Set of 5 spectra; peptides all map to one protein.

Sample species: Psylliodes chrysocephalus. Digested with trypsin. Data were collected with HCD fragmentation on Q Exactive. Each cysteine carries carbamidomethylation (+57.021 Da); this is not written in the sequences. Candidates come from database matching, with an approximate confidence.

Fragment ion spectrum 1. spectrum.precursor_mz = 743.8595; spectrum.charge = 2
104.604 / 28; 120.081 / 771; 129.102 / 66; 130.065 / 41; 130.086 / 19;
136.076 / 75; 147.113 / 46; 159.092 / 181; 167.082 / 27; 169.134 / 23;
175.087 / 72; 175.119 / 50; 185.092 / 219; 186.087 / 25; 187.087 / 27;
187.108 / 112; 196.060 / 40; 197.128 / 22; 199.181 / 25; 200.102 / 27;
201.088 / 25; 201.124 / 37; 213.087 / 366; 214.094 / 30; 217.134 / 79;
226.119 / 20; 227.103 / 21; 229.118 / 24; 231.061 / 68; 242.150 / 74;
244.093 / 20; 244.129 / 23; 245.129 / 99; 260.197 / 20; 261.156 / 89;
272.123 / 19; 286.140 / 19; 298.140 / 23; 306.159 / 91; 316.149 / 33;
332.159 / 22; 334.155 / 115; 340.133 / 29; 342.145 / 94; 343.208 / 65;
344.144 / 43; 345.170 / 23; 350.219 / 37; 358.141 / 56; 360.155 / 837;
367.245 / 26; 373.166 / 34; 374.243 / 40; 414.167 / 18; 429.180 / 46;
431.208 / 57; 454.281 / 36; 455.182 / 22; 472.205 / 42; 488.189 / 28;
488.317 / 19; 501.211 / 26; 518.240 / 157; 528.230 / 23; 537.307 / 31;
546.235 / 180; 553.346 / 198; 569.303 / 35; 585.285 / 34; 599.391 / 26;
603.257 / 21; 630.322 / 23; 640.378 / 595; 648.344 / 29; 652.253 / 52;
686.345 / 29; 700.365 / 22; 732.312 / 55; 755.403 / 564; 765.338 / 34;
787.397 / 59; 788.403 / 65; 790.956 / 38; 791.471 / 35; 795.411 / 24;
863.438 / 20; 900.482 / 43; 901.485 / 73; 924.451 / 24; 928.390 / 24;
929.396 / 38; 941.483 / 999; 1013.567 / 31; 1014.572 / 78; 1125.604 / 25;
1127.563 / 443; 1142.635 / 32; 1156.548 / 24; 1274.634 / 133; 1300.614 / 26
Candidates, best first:
- DPFWWDSPLRPA, 0.99
Interpreted peaks:
mz,ion
120.081,imm(F)
159.092,imm(W)
185.092,a_2+
187.108,y_2+
213.087,b_2+
217.134,PF-CO internal
245.129,PF internal
306.159,FW-CO internal
332.159,a_3+
334.155,FW internal
342.145,b_3-H2O+
343.208,y_3+
345.170,WW-CO internal
360.155,b_3+
367.245,PLR internal
373.166,WW internal
431.208,PFW internal
454.281,SPLR internal
488.189,WWD internal
518.240,a_4+
528.230,b_4-H2O+
546.235,b_4+
553.346,y_5+
640.378,y_6+
686.345,y_11++
732.312,b_5+
755.403,y_7+
924.451,y_8-NH3+
941.483,y_8+
1127.563,y_9+
1274.634,y_10+
1300.614,b_10+

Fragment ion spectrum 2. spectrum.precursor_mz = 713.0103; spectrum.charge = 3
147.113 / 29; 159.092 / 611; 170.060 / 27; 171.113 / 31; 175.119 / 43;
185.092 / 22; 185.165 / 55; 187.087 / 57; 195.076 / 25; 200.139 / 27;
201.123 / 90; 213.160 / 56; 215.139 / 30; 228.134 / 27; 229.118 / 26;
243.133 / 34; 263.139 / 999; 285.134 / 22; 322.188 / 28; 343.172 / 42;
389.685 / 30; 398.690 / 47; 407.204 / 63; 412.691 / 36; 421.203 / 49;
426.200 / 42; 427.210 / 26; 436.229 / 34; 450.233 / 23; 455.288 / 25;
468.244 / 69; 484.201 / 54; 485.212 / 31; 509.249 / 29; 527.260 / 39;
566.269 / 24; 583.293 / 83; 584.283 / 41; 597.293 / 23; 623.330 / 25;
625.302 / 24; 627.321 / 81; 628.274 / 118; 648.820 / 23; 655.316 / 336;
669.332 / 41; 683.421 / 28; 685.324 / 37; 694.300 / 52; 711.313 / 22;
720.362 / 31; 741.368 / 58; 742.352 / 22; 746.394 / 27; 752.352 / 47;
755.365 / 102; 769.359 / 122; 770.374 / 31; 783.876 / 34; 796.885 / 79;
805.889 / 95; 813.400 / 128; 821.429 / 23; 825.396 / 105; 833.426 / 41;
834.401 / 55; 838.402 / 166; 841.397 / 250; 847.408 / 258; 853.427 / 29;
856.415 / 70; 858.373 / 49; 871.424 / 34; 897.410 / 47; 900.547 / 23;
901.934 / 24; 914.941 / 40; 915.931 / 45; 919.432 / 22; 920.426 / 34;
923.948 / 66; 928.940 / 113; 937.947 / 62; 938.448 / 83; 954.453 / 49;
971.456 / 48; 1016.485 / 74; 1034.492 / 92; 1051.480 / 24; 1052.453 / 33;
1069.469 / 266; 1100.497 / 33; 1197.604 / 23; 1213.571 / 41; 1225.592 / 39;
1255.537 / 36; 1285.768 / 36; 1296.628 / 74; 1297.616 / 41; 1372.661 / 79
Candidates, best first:
- GREPSQWPSSIFHTTYPF, 0.99
Interpreted peaks:
mz,ion
159.092,imm(W)
185.092,PS internal
201.123,SI internal
263.139,y_2+
285.134,FH internal
343.172,b_3+
412.691,b_7-NH3++
421.203,b_7++
426.200,y_3+
509.249,b_5-H2O+
527.260,b_5+
627.321,a_6+
648.820,y_11++
655.316,b_6+
669.332,PSSIFH internal
755.365,b_13++
796.885,b_14-H2O++
805.889,b_14++
813.400,a_7+
841.397,b_7+
847.408,b_15-H2O++
856.415,b_15++
928.940,b_16-H2O++
937.947,b_16++
938.448,b_8+
1197.604,a_11+
1225.592,b_11+
1296.628,y_11+
1372.661,b_12+

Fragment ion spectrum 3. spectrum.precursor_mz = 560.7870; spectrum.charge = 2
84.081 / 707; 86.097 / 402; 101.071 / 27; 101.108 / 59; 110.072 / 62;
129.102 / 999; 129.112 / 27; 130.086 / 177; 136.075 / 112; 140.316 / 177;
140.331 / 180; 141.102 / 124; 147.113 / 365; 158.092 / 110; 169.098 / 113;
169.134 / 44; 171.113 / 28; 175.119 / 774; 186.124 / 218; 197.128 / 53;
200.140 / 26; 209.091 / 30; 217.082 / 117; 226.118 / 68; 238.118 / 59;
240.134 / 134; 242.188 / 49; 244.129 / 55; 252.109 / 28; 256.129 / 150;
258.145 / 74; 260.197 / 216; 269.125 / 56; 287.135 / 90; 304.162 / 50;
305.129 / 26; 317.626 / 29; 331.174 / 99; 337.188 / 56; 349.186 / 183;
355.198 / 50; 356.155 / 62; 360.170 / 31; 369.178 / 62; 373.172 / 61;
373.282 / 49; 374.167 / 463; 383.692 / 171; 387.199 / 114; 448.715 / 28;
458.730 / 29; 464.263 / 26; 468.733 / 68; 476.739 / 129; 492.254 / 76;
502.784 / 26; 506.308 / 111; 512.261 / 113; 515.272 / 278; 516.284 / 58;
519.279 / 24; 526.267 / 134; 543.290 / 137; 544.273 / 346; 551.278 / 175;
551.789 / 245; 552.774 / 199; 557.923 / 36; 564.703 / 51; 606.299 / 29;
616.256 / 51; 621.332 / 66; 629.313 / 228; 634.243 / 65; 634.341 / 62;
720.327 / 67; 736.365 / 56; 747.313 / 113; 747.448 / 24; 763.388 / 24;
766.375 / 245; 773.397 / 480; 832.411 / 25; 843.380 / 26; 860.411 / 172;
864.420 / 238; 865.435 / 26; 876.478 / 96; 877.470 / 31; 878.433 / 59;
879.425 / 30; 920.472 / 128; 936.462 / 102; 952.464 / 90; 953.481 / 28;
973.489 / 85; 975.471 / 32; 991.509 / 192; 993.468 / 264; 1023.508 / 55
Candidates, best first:
- PASVHNPWGR, 0.99
Interpreted peaks:
mz,ion
110.072,imm(H)
129.112,imm(R)
141.102,a_2+
158.092,y_1-NH3+
169.098,b_2+
175.119,y_1+
238.118,b_3-H2O+
240.134,ASV-H2O internal
256.129,b_3+
258.145,ASV internal
337.188,b_4-H2O+
355.198,b_4+
383.692,y_6++
464.263,a_5+
476.739,y_8++
492.254,b_5+
512.261,y_9++
515.272,y_4+
551.789,precursor-H2O++
606.299,b_6+
629.313,y_5+
766.375,y_6+
865.435,y_7+
952.464,y_8+
1023.508,y_9+

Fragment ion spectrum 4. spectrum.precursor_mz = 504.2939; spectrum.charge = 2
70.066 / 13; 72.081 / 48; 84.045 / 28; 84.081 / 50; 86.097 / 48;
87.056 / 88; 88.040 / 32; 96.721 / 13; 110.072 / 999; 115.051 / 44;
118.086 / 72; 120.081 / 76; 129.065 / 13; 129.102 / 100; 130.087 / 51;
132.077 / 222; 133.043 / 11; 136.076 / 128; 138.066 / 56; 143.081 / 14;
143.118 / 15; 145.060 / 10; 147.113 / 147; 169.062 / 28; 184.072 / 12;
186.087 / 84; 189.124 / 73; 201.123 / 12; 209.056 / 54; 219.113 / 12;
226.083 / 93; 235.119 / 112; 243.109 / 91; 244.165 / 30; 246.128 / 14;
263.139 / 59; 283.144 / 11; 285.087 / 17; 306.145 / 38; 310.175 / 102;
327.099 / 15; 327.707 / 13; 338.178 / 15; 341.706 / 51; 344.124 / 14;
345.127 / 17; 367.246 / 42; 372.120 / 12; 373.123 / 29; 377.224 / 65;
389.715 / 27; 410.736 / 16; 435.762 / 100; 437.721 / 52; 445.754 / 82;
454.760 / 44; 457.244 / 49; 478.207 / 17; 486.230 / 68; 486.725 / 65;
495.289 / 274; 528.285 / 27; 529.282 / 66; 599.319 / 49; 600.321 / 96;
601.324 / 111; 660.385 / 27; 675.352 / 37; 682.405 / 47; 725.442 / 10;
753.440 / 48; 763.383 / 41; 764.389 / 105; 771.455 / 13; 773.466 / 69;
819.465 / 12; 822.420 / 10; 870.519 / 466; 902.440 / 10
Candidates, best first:
- HPIRPFAAV, 0.95
Interpreted peaks:
mz,ion
70.066,imm(P)
72.081,imm(V)
86.097,imm(L/I)
110.072,imm(H)
118.086,y_1+
120.081,imm(F)
143.081,AA internal
189.124,y_2+
219.113,FA internal
235.119,b_2+
367.246,PIR internal
435.762,y_8++
445.754,b_8++
495.289,precursor-H2O++
660.385,y_6+
682.405,PIRPFA internal
773.466,y_7+
819.465,b_7+
870.519,y_8+

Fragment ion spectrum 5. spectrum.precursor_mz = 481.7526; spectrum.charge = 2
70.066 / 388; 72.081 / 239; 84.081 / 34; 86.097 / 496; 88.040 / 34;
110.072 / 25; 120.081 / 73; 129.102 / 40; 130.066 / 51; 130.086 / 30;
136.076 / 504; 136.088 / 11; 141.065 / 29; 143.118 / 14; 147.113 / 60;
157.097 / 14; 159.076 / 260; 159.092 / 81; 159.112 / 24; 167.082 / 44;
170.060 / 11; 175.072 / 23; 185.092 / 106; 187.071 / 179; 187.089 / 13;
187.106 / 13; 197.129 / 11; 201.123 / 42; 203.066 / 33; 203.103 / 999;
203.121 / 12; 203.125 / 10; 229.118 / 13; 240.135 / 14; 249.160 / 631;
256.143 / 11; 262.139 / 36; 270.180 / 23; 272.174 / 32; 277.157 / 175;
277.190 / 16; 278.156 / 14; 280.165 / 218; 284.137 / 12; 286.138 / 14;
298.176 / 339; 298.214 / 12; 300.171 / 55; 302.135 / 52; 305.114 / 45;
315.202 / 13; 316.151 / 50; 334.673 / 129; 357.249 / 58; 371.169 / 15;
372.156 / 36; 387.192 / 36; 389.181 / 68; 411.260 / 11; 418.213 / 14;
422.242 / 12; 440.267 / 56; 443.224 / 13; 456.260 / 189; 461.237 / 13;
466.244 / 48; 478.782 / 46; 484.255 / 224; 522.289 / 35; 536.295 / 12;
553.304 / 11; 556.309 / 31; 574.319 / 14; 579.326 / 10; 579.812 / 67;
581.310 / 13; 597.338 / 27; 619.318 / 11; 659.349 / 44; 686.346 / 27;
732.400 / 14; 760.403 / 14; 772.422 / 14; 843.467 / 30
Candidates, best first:
- LYPSLWPS, 0.85
- something unlisted, 0.15
Interpreted peaks:
mz,ion
70.066,imm(P)
86.097,imm(L/I)
88.040,y_1-H2O+
136.076,imm(Y)
159.092,imm(W)
185.092,y_2-H2O+
201.123,SL internal
203.103,y_2+
249.160,a_2+
256.143,WP-CO internal
272.174,LW-CO internal
277.157,b_2+
280.165,PSL-H2O internal
284.137,WP internal
298.176,PSL internal
300.171,LW internal
371.169,y_3-H2O+
389.181,y_3+
443.224,b_4-H2O+
461.237,b_4+
484.255,y_4-H2O+
556.309,b_5-H2O+
574.319,b_5+
581.310,PSLWP internal
686.346,y_6+
760.403,b_6+

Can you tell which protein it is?
Myofilin (PSYICH_LOCUS15409, A0A9P0D7X3).

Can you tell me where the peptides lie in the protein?
GREPSQWPSSIFHTTYPF (138-155), LYPSLWPS (194-201), DPFWWDSPLRPA (263-274), PASVHNPWGR (273-282), HPIRPFAAV (304-312).

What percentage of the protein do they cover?
The peptides include 55 of the 313 residues of the protein (18%).